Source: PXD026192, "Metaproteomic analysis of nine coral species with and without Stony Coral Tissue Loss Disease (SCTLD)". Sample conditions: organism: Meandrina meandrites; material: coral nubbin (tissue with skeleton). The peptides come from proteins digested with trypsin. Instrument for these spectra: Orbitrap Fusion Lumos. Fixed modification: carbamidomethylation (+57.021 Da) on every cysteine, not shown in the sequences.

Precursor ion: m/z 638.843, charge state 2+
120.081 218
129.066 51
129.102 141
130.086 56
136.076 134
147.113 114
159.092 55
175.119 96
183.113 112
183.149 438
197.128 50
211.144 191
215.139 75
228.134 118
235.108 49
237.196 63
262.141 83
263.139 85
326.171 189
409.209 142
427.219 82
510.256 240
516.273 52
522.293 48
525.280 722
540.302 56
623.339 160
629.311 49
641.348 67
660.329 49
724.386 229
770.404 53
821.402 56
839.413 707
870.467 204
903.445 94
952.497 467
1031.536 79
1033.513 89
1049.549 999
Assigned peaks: 1049.55 (y9); 525.28 (y9^2+); 839.41 (y7); 952.50 (y8); 183.15 (PL-28 internal); 510.26 (y4); 724.39 (y6); 120.08 (Imm-F); 211.14 (PL internal); 326.17 (PLD internal); 623.34 (y5); 409.21 (y3); 129.10 (y1-18); 228.13 (b3); 147.11 (y1); 262.14 (y2); 427.22 (PLDT internal); 1031.54 (y9-18); 215.14 (TL internal); 641.35 (PLDTLT internal); 130.09 (y1-17); 821.40 (y7-18); 540.30 (PLDTL internal); 516.27 (y9-18^2+); 129.07 (b2); 197.13 (VP internal)
Possible sequences: {"GAVPLDTLTFDK": "almost certain, 99%"}
Molecular formula: C58H93N13O19
Calculated mass: 1275.6711 Da
Share of listed intensity explained: 83%
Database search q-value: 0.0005
Observed mass: 1275.671 Da
Residues whose order the peaks leave open: G1-A2